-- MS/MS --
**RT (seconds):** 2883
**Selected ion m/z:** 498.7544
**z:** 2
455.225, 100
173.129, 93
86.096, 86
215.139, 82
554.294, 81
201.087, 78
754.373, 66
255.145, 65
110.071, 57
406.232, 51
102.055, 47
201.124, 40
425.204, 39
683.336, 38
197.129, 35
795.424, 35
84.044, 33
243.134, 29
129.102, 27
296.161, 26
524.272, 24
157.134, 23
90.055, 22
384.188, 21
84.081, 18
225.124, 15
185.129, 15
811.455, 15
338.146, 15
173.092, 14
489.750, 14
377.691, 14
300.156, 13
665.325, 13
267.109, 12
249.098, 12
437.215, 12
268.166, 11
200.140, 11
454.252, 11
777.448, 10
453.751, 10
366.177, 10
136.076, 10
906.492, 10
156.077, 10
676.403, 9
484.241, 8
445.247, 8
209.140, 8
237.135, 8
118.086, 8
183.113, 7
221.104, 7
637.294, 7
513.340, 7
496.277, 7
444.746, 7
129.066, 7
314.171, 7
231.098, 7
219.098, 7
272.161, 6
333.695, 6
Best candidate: ELAEVAEHV
Probability: 99%
Precursor error: +1.9 ppm
Cleavages seen: 7 of 8
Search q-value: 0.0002
Protein match: Geminin (GMNN, O75496)
Taxon: Homo sapiens
Observed mass: 995.494 Da
Fragment ions:
Imm-E-H2O 84.044
Imm-L/I 86.096
a(1)+ 102.055
Imm-H 110.071
y(1)+ 118.086
int LA-CO 157.134
int AE-CO 173.092
int LA 185.129
int AE 201.087
a(2)+ 215.139
b(2)-H2O+ 225.124
y(2)-H2O+ 237.135
b(2)+ 243.134
int EH-H2O 249.098
y(2)+ 255.145
int EH 267.109
b(3)-H2O+ 296.161
int AEV 300.156
b(3)+ 314.171
int AEH 338.146
y(3)-H2O+ 366.177
y(7)++ 377.691
y(3)+ 384.188
b(4)-H2O+ 425.204
y(4)-H2O+ 437.215
y(4)+ 455.225
prec-H2O++ 489.750
b(5)-H2O+ 524.272
y(5)+ 554.294
y(6)-H2O+ 665.325
y(6)+ 683.336
y(7)+ 754.373
Probably co-isolated: SLAKIYTEA (2+, m/z 498.27): y(1)+ 90.055, b(2)+ 201.124, y(2)+ 219.098, b(3)+ 272.161, b(5)+ 513.340, b(6)+ 676.403, b(7)+ 777.448, y(7)+ 795.424, b(8)+ 906.492

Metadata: organism=Homo sapiens. The study characterises the HLA class I immunopeptidome of an Ewing sarcoma cell line expressing HLA-A*02:01 to find presented epitopes of the tumour-associated antigen LOXHD1. Cells were analysed before and after interferon gamma exposure, and the eluted peptides were fractionated into pools before LC-MS. Conditions of this sample: run type: fraction series; strain: SK-N-MC expressing HLA-A*02:01; material: cells; health: Ewing sarcoma; treatment: interferon gamma; dose: 100 IU/mL; time: 24 h; extract: HLA class I peptides (bb7.2 immunoprecipitation); fraction: 6. The samples were not digested with a protease. These are HCD spectra acquired on Orbitrap Fusion.